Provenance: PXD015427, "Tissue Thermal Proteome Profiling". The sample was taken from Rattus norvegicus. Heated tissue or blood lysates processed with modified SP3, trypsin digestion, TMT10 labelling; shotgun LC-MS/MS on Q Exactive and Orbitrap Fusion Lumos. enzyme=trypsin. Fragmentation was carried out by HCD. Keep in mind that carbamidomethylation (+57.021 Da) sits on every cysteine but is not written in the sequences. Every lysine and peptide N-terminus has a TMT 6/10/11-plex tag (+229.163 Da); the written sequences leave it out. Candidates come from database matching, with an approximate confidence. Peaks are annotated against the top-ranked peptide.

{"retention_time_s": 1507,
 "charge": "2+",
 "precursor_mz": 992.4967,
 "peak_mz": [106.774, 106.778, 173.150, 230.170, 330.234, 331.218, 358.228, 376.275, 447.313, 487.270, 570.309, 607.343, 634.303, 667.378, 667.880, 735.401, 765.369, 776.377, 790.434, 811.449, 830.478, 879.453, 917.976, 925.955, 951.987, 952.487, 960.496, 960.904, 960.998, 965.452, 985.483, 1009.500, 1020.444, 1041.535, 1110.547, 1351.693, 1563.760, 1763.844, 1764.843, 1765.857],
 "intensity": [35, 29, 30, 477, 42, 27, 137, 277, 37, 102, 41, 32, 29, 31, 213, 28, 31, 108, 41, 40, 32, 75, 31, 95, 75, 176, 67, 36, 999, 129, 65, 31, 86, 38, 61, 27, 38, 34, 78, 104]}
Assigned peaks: 376.28 y1+ +K | 447.31 y2+ +A | 607.34 y3+ +C | 735.40 y4+ +Q | 879.45 y6+ +GS | 358.23 b1+ +Q | 487.27 b2+ +E | 634.30 b3+ +M(ox) | 570.31 b3-CH4SO+ | 811.45 b5-CH4SO+ | 1041.54 b7-CH4SO+ | 330.23 a1+ | 960.50 prec-CH4SO++ | 230.17 cleaved tag
Possible sequences:
  QEM(ox)LQTEGSQCAK (prob. 0.99)
Modifications: oxidation on M3
Monoisotopic mass: 1982.9807 Da
Error: -0.9 ppm
Share of listed intensity explained: 35%
Cleavages seen: 8 of 12
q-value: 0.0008
Protein match: V-type proton ATPase subunit H (Atp6v1h, A0A8I5ZWI2)
Position in protein: 63-75
Protein's organism: Rattus norvegicus
Order not fixed by the main ion series: L4-E7, G8-S9